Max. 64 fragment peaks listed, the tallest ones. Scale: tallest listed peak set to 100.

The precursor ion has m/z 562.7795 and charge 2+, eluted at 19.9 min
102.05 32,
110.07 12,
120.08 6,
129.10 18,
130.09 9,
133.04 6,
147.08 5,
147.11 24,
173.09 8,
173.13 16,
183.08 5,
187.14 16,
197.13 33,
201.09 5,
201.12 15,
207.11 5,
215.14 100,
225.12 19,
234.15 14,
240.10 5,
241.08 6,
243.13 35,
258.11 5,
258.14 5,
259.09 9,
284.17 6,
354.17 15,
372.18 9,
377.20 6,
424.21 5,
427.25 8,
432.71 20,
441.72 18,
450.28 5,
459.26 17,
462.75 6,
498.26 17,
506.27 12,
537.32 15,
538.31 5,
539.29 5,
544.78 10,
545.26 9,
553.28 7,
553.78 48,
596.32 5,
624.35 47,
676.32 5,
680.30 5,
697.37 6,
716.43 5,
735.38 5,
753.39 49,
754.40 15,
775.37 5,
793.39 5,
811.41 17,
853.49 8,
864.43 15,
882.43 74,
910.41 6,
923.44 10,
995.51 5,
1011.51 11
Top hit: ELEESSFRK (99%)
Formula: C48H77N13O18 | Monoisotopic mass: 1123.5510 Da | Precursor error: -5.8 ppm | Explained intensity: 64% | From protein: Insulin receptor (INSR, P06213) | Location: 722-730 | Measured neutral mass: 1123.544 Da | Order not shown by the fragments: F7-R8
Peaks accounted for: y1+ at 147.11, y3+ at 450.28, y4+ at 537.32, y5+ at 624.35, y6+ at 753.39, y6++ at 377.20, y7+ at 882.43, y7++ at 441.72, y8+ at 995.51, y8++ at 498.26, b2+ at 243.13, b3+ at 372.18, y1-H2O+ at 129.10, y1-NH3+ at 130.09, y6-H2O+ at 735.38, y7-H2O+ at 864.43, y7-H2O++ at 432.71, b2-H2O+ at 225.12, b3-H2O+ at 354.17, a1+ at 102.05, a2+ at 215.14, prec-H2O++ at 553.78, int(EE-H2O) at 241.08, int(EE) at 259.09, imm(F) at 120.08

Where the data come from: Species sampled: Homo sapiens. Proteolysis: trypsin. Which fragmentation method? HCD.